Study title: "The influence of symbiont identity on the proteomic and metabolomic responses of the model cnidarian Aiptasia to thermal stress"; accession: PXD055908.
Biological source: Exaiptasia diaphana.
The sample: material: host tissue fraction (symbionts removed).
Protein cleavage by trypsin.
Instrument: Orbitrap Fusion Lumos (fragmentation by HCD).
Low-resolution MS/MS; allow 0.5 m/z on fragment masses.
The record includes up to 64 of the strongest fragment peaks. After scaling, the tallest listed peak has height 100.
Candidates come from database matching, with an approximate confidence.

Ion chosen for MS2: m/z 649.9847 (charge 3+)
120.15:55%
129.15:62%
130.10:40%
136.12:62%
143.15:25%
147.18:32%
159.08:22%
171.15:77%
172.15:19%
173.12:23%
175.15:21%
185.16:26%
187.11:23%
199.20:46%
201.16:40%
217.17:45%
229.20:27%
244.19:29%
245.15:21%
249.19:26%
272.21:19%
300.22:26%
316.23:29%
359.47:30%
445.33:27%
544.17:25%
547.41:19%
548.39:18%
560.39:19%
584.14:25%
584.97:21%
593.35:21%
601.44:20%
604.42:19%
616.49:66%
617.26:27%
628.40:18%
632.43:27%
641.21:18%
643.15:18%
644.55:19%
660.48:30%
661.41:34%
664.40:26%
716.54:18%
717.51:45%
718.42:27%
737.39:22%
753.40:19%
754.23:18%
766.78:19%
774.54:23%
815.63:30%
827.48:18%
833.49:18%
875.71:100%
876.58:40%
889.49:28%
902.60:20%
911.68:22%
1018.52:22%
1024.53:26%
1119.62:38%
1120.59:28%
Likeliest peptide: TPPFAESVTEGDIRWDK (confident)
Molecular formula: C87H130N22O29; Theoretical neutral mass: 1946.9374 Da; Error: -2.6 ppm; Matched intensity: 42%; Bonds covered: 8 of 16; Neutral mass: 1946.932 Da
Fragment assignments: immonium F 120.15, y1-H2O 129.15, y1 147.18, immonium W 159.08, a2 171.15, b2 199.20, y2-H2O 244.19, y5++ 359.47, y7++ 445.33, y9++ 560.39, y4 604.42, b12++ 616.49, y5 717.51, y5 13C 718.42, y13++ 753.40, y15++ 875.71, y7 889.49, y8 1018.52, y9 1119.62, y9 13C 1120.59